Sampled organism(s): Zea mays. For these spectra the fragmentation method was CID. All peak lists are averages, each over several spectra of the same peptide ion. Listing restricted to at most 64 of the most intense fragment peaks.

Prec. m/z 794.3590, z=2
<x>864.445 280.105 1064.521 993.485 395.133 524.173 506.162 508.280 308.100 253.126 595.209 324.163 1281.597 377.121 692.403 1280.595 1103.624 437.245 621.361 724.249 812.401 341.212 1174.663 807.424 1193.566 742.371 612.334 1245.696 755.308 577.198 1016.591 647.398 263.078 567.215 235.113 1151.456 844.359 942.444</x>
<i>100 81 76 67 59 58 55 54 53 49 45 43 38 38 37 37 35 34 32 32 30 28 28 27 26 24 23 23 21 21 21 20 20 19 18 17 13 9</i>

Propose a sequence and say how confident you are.
C(cam)FSEAEGDALALAPH, very strong, 99%

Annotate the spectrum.
235.113	y2-H2O
253.126	y2
280.105	a2
308.100	b2
324.163	y3
377.121	b3-H2O
395.133	b3
437.245	y4
506.162	b4-H2O
508.280	y5
524.173	b4
567.215	a5
577.198	b5-H2O
595.209	b5
621.361	y6
692.403	y7
724.249	b6
807.424	y8
864.445	y9
993.485	y10
1064.521	y11
1151.456	b11
1193.566	y12
1280.595	y13
1281.597	y13 isotope

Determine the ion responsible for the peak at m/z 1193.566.
The peak at m/z 1193.566 is the ion y12, which here means the last 12 residues (EAEGDALALAPH), charge 1+.

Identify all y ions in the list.
y2, y3, y4, y5, y6, y7, y8, y9, y10, y11, y12 and y13.